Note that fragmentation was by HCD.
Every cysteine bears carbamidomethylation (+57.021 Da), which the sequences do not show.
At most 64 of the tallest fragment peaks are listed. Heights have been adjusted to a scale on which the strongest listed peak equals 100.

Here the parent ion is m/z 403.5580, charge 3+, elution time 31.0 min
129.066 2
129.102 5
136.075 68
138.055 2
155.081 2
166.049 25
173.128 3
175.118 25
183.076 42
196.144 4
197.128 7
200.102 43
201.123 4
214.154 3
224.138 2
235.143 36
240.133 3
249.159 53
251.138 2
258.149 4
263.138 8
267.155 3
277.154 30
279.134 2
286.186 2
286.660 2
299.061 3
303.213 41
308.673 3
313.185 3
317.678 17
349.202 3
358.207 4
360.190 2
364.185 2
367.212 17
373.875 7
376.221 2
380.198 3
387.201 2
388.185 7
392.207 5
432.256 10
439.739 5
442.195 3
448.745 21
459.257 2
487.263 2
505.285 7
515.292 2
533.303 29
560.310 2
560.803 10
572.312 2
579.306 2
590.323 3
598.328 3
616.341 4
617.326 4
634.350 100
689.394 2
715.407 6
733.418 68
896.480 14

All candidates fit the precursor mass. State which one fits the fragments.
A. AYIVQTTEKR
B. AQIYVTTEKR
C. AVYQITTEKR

Best fit: B
Count of matched b and y ions: 7 for A, 14 for B and 7 for C.

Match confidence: high
Fragment matches: 175.118: y1 | 303.213: y2 | 432.256: y3 | 533.303: y4 | 267.155: y4(2+) | 634.350: y5 | 317.678: y5(2+) | 733.418: y6 | 367.212: y6(2+) | 896.480: y7 | 448.745: y7(2+) | 505.285: y8(2+) | 200.102: b2 | 313.185: b3 | 286.186: y2-17 | 515.292: y4-18 | 258.149: y4-18(2+) | 616.341: y5-18 | 617.326: y5-17 | 308.673: y5-18(2+) | 715.407: y6-18 | 358.207: y6-18(2+) | 439.739: y7-18(2+) | 560.310: y9-18(2+) | 560.803: y9-17(2+) | 183.076: b2-17 | 173.128: internal VT-28 | 201.123: internal VT | 235.143: internal YV-28 | 249.159: internal IY-28 | 263.138: internal YV | 277.154: internal IY | 364.185: internal YVT | 376.221: internal IYV | 136.075: imm Y